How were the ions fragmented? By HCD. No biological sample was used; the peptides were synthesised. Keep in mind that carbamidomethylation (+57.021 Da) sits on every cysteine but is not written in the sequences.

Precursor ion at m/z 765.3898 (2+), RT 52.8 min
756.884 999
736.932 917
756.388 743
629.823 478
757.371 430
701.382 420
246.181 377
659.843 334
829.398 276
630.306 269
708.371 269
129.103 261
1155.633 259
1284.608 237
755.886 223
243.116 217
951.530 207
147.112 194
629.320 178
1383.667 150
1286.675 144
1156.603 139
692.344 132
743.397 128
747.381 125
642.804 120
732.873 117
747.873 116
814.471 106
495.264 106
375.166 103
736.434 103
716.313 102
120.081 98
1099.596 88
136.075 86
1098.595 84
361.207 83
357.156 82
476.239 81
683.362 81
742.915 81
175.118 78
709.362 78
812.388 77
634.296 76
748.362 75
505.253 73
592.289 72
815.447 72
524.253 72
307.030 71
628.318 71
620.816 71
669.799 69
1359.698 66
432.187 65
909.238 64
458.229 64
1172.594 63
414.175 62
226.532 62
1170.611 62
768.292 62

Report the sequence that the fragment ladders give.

The 2+ precursor at m/z 765.3898 corresponds to a neutral mass of 1528.765 Da.

y ladder from the C-terminus, baseline water + proton = 19.018:
y1 147.112: +128.094 = K
y2 246.181: +99.069 = V
y3 361.207: +115.026 = D
y4 476.239: +115.032 = D
y6 701.382: +225.143 = a gap that could be K + P
y7 814.471: +113.089 = L/I
y8 951.530: +137.059 = H
y9 1098.595: +147.065 = F
y10 1155.633: +57.038 = G
End of the y ladder to MH+: 374.14 = an open gap

From the N-terminus, the b series, with one proton (1.007) as its origin:
b 375.166: +374.159 = an open gap
b 432.187: +57.021 = G
b 716.313: +284.126 = a gap that could be F + H
b 829.398: +113.085 = L/I
b 1284.608: +455.210 = an open gap
b 1383.667: +99.059 = V
Mass difference, last b ion to MH+ minus H2O: 128.09 = K

Sequence with mass gaps: [374.159 Da]GFHL[225.143 Da]DDVK. I and L are not distinguished.

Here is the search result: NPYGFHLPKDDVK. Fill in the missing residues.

- NPY: calculated 374.159, observed 374.159
- PK: calculated 225.148, observed 225.143
Its calculated mass is 1528.767 Da, and the precursor gives 1528.765.

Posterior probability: 99%
Annotated peaks: immonium F 120.081, y1-H2O 129.103, immonium Y 136.075, y1 147.112, y2 246.181, b3-H2O 357.156, y3 361.207, b3 375.166, b4-H2O 414.175, b4 432.187, y4-H2O 458.229, y4 476.239, b11-NH3++ 634.296, b11++ 642.804, y11++ 659.843, y6-H2O 683.362, b12++ 692.344, y6 701.382, y12++ 708.371, b6 716.313, prec-H2O++ 756.388, prec-NH3++ 756.884, b7-NH3 812.388, y7 814.471, b7 829.398, y8 951.530, y9 1098.595, y9 isotope 1099.596, y10 1155.633, b11 1284.608, b12 1383.667